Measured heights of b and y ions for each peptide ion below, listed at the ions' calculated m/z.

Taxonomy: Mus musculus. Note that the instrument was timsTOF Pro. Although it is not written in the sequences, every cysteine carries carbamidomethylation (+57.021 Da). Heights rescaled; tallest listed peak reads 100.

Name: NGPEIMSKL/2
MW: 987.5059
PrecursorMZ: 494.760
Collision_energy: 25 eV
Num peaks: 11
347.229 52 y3
398.167 68 b4
478.269 100 y4
511.251 26 b5
591.353 51 y5
642.292 30 b6
720.396 39 y6
729.324 40 b7
817.449 38 y7
857.419 29 b8
874.470 31 y8

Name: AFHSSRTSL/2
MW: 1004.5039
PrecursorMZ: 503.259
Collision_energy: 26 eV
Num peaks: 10
356.172 26 b3
443.204 10 b4
476.283 8 y4
530.236 7 b5
563.315 21 y5
650.347 100 y6
787.385 8 b7
787.406 42 y7
874.417 3 b8
934.474 4 y8

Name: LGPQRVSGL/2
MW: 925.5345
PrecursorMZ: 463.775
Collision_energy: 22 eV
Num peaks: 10
375.224 24 y4
396.224 29 b4
531.325 60 y5
552.325 18 b5
651.394 27 b6
659.383 72 y6
738.426 47 b7
756.436 78 y7
795.447 24 b8
813.458 100 y8